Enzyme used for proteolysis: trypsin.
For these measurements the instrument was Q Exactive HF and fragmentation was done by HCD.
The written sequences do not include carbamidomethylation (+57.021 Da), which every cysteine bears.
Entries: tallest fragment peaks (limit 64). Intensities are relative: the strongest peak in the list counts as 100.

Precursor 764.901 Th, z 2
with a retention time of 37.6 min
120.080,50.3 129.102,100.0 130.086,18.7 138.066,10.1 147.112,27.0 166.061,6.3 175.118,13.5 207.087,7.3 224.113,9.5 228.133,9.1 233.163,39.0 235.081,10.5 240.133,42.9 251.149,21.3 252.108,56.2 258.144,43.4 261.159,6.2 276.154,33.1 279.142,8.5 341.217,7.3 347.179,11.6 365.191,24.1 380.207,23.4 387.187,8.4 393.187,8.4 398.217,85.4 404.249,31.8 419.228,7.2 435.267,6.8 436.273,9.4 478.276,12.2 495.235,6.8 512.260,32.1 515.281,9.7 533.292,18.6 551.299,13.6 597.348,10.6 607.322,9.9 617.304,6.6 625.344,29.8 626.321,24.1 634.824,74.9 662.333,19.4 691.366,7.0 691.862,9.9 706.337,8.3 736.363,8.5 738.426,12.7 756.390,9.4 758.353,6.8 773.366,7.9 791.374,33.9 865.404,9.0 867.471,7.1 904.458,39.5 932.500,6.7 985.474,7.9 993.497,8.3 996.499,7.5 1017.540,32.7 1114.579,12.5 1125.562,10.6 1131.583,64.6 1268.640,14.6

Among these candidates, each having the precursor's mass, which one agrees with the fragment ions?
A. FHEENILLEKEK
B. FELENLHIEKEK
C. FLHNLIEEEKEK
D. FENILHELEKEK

The answer is C, FLHNLIEEEKEK.

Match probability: 99%
Ion assignments: imm. F = 120.080; y1-H2O = 129.102; y1-NH3 = 130.086; y1 = 147.112; internal HN-CO = 224.113; internal NL = 228.133; a2 = 233.163; internal LH = 251.149; internal HN = 252.108; y2-H2O = 258.144; b2 = 261.159; y2 = 276.154; internal NLI = 341.217; internal LHN = 365.191; b3-H2O = 380.207; y6-H2O++ = 387.187; b3 = 398.217; y3 = 404.249; internal LHNL = 478.276; b4-NH3 = 495.235; b4 = 512.260; y4-H2O = 515.281; y4 = 533.292; a5 = 597.348; b5 = 625.344; y10++ = 634.824; y5 = 662.333; y11++ = 691.366; y11++ M+1 = 691.862; b6 = 738.426; prec-NH3++ = 756.390; y6-H2O = 773.366; y6 = 791.374; b7 = 867.471; y7 = 904.458; y8 = 1017.540; b9 = 1125.562; y9 = 1131.583; y10 = 1268.640